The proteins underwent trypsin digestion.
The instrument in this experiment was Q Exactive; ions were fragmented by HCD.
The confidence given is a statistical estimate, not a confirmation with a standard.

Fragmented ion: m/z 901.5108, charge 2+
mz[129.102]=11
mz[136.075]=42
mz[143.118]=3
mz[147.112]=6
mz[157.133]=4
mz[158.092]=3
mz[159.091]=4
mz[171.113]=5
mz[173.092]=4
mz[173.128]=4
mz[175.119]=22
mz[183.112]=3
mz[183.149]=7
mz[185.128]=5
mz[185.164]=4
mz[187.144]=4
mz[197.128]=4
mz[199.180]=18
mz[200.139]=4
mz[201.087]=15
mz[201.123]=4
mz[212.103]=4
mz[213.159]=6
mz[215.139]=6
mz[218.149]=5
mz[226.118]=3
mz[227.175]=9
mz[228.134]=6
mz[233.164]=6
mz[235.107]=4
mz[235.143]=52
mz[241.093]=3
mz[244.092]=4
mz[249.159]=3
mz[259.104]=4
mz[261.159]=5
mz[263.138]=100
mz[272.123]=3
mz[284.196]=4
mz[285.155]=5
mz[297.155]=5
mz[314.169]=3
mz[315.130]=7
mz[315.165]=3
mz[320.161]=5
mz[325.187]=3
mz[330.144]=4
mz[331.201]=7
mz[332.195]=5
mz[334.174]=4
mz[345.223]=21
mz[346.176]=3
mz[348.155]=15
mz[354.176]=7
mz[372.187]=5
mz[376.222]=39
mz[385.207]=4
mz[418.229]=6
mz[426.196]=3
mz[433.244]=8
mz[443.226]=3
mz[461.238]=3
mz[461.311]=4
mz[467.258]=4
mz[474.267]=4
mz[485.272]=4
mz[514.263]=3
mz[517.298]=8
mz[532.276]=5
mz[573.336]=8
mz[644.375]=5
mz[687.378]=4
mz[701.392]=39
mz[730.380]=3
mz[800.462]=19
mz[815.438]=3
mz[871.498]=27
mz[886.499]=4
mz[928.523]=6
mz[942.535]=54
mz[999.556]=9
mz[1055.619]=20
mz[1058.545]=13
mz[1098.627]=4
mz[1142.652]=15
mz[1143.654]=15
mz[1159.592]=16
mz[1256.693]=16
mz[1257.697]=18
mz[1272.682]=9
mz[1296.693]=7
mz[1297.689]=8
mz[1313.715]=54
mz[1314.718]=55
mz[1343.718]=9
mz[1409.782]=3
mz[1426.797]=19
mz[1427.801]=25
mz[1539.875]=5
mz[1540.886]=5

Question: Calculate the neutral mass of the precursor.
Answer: The calculation (m/z − 1.00728) × 2 returns 1801.007 Da.

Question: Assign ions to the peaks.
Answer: 263.138 -> b(2), 1314.718 -> y(14) iso1, 942.535 -> y(10), 1313.715 -> y(14), 235.143 -> a(2), 136.075 -> imm. Y, 376.222 -> b(3), 701.392 -> y(7), 871.498 -> y(9), 1427.801 -> y(15) iso1, 175.119 -> y(1), 345.223 -> y(3), 1055.619 -> y(11), 1426.797 -> y(15), 800.462 -> y(8), 1257.697 -> y(13) iso1, 199.180 -> II-CO internal, 1256.693 -> y(13), 1143.654 -> y(12) iso1, 1142.652 -> y(12), 227.175 -> II internal, 1297.689 -> y(14)-NH3 iso1, 573.336 -> y(5), 1296.693 -> y(14)-NH3, 228.134 -> AVG internal, 213.159 -> VI internal, 1540.886 -> y(16) iso1, 297.155 -> NSI-H2O internal, 185.128 -> IA internal, 285.155 -> IGN internal, 644.375 -> y(6), 171.113 -> IG internal, 1539.875 -> y(16), 372.187 -> IGNS internal, 474.267 -> y(4), 259.104 -> GNS internal, 201.123 -> SI internal, 173.128 -> SI-CO internal, 284.196 -> IIG internal, 185.164 -> VI-CO internal, 157.133 -> IA-CO internal, 1409.782 -> y(15)-NH3, 315.165 -> NSI internal, 158.092 -> y(1)-NH3, 183.112 -> SI-H2O internal, 241.093 -> GNS-H2O internal, 143.118 -> IG-CO internal, 730.380 -> b(7)-NH3

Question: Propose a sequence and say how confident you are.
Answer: YVIIGNSIAAVGAVEGIR
P(correct): 99%
Next best: none

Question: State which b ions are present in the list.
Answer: b2 and b3.

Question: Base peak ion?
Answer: Identity of m/z 263.138: b(2) - the first 2 residues (YV), charge 1+.